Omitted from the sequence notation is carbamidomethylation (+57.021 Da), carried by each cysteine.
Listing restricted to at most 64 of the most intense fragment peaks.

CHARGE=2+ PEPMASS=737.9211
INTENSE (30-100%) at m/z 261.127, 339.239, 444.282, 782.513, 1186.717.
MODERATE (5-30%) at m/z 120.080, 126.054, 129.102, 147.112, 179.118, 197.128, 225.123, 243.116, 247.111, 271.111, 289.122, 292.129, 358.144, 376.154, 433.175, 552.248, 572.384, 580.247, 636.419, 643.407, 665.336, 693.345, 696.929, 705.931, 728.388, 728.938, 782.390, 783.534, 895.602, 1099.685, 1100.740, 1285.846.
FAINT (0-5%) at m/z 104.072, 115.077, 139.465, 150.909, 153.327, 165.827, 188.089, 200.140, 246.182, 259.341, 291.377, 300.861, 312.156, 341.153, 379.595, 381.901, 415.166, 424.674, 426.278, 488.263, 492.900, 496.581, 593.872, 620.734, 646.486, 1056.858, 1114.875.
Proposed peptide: (ac)-M(ox)VSGFIPLKPTVK [confident]
Modifications: acetylation on the N-terminus and oxidation on M1 | Calculated mass: 1473.8265 Da | Explained intensity: 71% | Cleavages seen: 10 of 12 | Residues whose order the peaks leave open: P7-L8, P10-T11
Assigned peaks:
  147.112 y1 +K
  246.182 y2 +V
  444.282 y4 +PT
  572.384 y5 +K
  782.513 y7 +PL
  895.602 y8 +I
  1099.685 y10 +GF
  1186.717 y11 +S
  593.872 y11^2
  643.407 y12^2 +V
  289.122 b2 +(ac)-M(ox)V
  376.154 b3 +S
  433.175 b4 +G
  580.247 b5 +F
  129.102 y1-H2O
  426.278 y4-H2O
  225.123 b2-CH4SO
  271.111 b2-H2O
  312.156 b3-CH4SO
  358.144 b3-H2O
  415.166 b4-H2O
  261.127 a2
  552.248 a5
  292.129 int. SGF
  339.239 int. PLK
  120.080 imm F

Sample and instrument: Material from Homo sapiens was analysed. Enzyme used for proteolysis: trypsin. These are HCD spectra.